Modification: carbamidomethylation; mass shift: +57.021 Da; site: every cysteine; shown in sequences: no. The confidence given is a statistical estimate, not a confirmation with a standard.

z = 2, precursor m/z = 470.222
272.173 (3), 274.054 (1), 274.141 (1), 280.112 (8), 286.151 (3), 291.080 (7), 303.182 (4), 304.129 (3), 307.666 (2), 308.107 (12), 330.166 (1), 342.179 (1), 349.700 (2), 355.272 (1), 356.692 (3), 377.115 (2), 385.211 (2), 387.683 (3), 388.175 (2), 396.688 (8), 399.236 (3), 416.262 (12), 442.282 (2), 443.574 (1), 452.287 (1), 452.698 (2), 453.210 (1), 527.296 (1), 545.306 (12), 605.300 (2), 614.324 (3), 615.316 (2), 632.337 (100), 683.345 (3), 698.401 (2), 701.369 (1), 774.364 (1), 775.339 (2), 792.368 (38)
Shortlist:
1. FCSELQR (confident)
PTMs: only the fixed ones; Elemental formula: C39H62N12O13S; Bonds covered: 5 of 6; Organism: Myxococcus xanthus; Stretches of unproven order: Q6-R7
Annotated peaks: 303.182 y2; 416.262 y3; 545.306 y4; 632.337 y5; 792.368 y6; 396.688 y6^2; 308.107 b2; 286.151 y2-NH3; 399.236 y3-NH3; 527.296 y4-H2O; 614.324 y5-H2O; 615.316 y5-NH3; 307.666 y5-H2O^2; 774.364 y6-H2O; 775.339 y6-NH3; 387.683 y6-H2O^2; 388.175 y6-NH3^2; 280.112 a2; 330.166 internal SEL; 377.115 internal CSE

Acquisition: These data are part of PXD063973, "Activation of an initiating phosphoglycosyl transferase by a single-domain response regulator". In terms of species, the sample is from Myxococcus xanthus DK 1622. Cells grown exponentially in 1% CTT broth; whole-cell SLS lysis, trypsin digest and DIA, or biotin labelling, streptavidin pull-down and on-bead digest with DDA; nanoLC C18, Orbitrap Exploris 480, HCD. Recorded for this sample: strain: DK1622 background; material: cells. The digestion used trypsin. Fragmentation: HCD; instrument: Orbitrap Exploris 480.